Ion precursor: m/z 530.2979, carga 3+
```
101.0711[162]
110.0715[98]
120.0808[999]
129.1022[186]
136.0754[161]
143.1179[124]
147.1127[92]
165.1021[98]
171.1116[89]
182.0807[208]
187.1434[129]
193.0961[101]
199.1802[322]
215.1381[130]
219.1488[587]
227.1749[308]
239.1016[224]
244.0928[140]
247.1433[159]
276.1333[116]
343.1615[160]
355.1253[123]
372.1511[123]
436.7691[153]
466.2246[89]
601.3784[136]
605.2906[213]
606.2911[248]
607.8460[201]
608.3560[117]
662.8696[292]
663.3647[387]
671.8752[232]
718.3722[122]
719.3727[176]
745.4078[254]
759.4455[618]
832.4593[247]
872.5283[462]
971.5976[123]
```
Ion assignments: y1+ = 147.1127, y5+ = 601.3784, y7+ = 759.4455, y8+ = 872.5283, y8++ = 436.7691, y9+ = 971.5976, y11++ = 607.8460, y12++ = 671.8752, y13++ = 745.4078, b2+ = 247.1433, y1-H2O+ = 129.1022, y12-H2O++ = 662.8696, y12-NH3++ = 663.3647, a2+ = 219.1488, internal LG-CO = 143.1179, internal LG = 171.1116, internal TL-CO = 187.1434, internal TL = 215.1381, internal NE = 244.0928, internal FQ = 276.1333, internal NEV = 343.1615, internal QNE = 372.1511, Q immonium = 101.0711, F immonium = 120.0808
Best match: VFQNEVLGTLQRGK - 99%
Mods: none
Explained intensity: 68%
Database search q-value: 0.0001
Protein: Translation initiation factor eIF2B subunit epsilon (EIF2B5, Q13144)
Species: Homo sapiens
Neutral mass: 1587.872 Da

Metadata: Source organism: Homo sapiens. Recorded for this sample: material: brain; extract: sarkosyl-insoluble fraction; method: label-free LC-MS/MS, Q Exactive Plus. Proteins were proteolysed with trypsin. For these spectra the fragmentation method was HCD.